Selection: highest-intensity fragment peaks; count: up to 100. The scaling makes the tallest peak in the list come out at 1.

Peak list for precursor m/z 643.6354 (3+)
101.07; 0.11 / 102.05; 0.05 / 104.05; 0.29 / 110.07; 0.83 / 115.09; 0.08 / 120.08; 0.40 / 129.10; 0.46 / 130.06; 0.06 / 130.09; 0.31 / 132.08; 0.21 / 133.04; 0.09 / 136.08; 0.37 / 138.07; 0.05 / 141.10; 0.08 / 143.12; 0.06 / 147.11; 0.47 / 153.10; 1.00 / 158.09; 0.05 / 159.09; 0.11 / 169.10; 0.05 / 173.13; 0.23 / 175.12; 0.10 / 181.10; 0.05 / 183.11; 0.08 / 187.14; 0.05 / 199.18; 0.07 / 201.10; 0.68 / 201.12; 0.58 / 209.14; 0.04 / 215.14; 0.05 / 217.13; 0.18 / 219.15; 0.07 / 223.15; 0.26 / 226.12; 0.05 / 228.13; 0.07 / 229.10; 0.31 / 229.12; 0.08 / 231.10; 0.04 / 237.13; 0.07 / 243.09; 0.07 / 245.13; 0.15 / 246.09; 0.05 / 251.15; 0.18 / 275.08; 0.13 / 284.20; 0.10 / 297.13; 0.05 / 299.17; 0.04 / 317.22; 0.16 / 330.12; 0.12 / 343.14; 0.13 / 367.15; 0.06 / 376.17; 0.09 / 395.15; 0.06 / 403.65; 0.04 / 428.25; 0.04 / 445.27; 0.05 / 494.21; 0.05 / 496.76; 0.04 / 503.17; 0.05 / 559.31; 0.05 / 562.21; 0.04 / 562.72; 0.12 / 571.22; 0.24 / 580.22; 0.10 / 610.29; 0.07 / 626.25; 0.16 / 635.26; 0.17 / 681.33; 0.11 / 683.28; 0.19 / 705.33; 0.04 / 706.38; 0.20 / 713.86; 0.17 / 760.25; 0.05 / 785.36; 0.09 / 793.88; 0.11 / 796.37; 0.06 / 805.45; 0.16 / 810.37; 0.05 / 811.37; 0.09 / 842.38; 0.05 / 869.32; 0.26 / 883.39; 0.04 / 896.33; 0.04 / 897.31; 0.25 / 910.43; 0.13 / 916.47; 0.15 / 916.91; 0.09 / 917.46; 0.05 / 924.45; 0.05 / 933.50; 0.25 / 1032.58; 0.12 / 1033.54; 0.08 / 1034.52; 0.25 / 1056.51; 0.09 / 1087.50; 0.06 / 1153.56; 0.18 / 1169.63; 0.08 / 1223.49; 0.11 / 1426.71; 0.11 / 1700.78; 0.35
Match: PMNC(cam)PC(cam)HVQVFNQGLK - high
Modifications: carbamidomethylation on C4 and carbamidomethylation on C6
Intensity explained: 51%
Bonds covered: 12 of 15
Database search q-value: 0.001
Observed mass: 1927.884 Da
Order taken from the database: P1-M2, P5-C6, G14-L15
Fragment assignments:
y(1) +K 147.11
y(3) +GL 317.22
y(4) +Q 445.27
y(5) +N 559.31
y(6) +F 706.38
y(7) +V 805.45
y(8) +Q 933.50
y(9) +V 1032.58
y(10) +H 1169.63
y(12) +PC(cam) 1426.71
y(12)^2 713.86
y(13)^2 +C(cam) 793.88
y(14) +N 1700.78
b(2) +PM 229.10
b(3) +N 343.14
b(4) +C(cam) 503.17
b(6) +PC(cam) 760.25
b(7) +H 897.31
b(9)^2 +VQ 562.72
b(10) +V 1223.49
y(1)-18 129.10
y(1)-17 130.09
y(4)-17 428.25
y(8)-17 916.47
y(12)-17^2 705.33
y(13)-17^2 785.36
y(14)-17^2 842.38
b(15)-17^2 883.39
a(2) 201.10
a(7) 869.32
int. HV-28 209.14
int. VQ 228.13
int. HV 237.13
int. MN 246.09
int. NC(cam) 275.08
int. QGL 299.17
int. PC(cam)H 395.15
int. PC(cam)HV 494.21
imm(Q) 101.07
imm(M) 104.05
imm(H) 110.07
imm(F) 120.08
imm(C(cam)) 133.04

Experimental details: Proteins were cut into peptides with trypsin. The measurements were made on Q Exactive. Fragments with a clear isotope pattern were recalculated as singly charged ions.